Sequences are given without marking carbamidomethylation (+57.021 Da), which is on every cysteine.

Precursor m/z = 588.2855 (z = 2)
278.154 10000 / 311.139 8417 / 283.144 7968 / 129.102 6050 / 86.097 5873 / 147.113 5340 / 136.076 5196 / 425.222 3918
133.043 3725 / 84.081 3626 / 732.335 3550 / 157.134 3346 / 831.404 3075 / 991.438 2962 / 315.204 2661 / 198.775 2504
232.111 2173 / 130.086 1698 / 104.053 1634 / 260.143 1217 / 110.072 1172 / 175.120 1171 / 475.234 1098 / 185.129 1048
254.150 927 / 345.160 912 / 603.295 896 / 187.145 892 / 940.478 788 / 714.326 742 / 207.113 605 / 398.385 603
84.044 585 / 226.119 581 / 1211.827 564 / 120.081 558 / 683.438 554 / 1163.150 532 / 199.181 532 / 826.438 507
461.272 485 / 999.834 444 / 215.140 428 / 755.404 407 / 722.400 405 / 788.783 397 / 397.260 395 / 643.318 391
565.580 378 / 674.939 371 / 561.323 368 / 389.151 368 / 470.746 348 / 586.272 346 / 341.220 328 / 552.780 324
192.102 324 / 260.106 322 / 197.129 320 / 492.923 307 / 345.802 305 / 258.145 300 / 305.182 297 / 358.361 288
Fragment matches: 147.113: y1; 315.204: y3; 475.234: y4; 603.295: y5; 732.335: y6; 831.404: y7; 991.438: y8; 185.129: b2; 345.160: b3; 129.102: y1-H2O; 130.086: y1-NH3; 586.272: y5-NH3; 714.326: y6-H2O; 157.134: a2; 389.151: internal-CVE; 84.044: imm E-H2O; 84.081: imm K-NH3; 86.097: imm L/I; 133.043: imm C(cam)
Ranked matches:
- ALCVEQCPAK, 99%
Precursor mass error: +7.6 ppm
Termini: one end was not made by the enzyme
Order not shown by the fragments: A1-L2, P8-A9

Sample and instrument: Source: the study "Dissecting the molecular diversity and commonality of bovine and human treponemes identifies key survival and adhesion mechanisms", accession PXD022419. Sample details: organism: Treponema phagedenis; material: cell pellet. Proteolysis was carried out with trypsin. Note that the instrument was Q Exactive.